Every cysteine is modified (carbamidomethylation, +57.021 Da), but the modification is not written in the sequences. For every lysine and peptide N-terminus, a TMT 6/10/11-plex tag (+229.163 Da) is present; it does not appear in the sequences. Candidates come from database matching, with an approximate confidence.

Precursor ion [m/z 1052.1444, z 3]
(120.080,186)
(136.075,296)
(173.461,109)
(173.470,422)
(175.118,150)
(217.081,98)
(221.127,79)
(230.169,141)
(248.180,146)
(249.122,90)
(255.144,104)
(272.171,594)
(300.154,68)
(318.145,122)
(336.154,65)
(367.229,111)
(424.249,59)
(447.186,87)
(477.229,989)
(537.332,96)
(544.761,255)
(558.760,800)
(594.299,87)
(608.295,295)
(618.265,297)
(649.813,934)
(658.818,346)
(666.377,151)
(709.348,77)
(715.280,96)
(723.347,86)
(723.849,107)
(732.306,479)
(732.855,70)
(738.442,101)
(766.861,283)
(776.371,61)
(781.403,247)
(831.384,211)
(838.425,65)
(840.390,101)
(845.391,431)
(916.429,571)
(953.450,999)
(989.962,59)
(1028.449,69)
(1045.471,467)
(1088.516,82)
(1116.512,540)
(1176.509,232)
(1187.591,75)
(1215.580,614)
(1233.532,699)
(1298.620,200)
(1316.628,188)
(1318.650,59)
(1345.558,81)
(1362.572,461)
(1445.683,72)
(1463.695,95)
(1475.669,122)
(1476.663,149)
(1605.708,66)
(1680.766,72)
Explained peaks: imm(F) at 120.080, imm(Y) at 136.075, y_1 at 175.118, internal-SE at 217.081, internal-TF-CO at 221.127, cleaved tag at 230.169, internal-TF at 249.122, y_2-NH3 at 255.144, y_2 at 272.171, internal-GLE at 300.154, internal-TFS-H2O at 318.145, internal-TFS at 336.154, b_1 at 367.229, b_2 at 424.249, b_7++ at 477.229, b_3 at 537.332, b_8++ at 558.760, b_9++ at 608.295, y_5 at 618.265, b_10-H2O++ at 649.813, b_10++ at 658.818, b_4 at 666.377, y_6-NH3 at 715.280, b_11-H2O++ at 723.347, b_11-H2O++ isotope at 723.849, y_6 at 732.306, b_12-H2O++ at 766.861, b_5 at 781.403, b_13-H2O++ at 831.384, b_6 at 838.425, b_13++ at 840.390, y_7 at 845.391, y_8 at 916.429, b_7 at 953.450, b_16++ at 989.962, y_9-NH3 at 1028.449, y_9 at 1045.471, a_8 at 1088.516, b_8 at 1116.512, y_10 at 1176.509, a_9 at 1187.591, b_9 at 1215.580, y_11 at 1233.532, b_10-H2O at 1298.620, b_10 at 1316.628, y_12-NH3 at 1345.558, y_12 at 1362.572, b_11-H2O at 1445.683, b_11 at 1463.695, y_13 at 1475.669, y_13 isotope at 1476.663
Hits:
- HGLEDGDYVTFSEIEGMEALNGCEPR (almost certain, 99%)
Mods: only the fixed ones | Chemical formula: C131[13C]4H205N34[15N]O48S2 | Intensity explained: 90% | Protein match: peptidylprolyl isomerase (CTHT_0030680, G0S447) | Order not shown by the fragments: S12-E13, G22-E24

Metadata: This sample is of Thermochaetoides thermophila origin. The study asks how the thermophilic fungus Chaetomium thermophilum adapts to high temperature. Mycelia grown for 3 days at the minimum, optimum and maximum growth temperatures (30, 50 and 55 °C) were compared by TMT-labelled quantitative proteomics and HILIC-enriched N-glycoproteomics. Cleavage enzyme: trypsin. Note that the data were acquired on Q Exactive Plus with HCD fragmentation.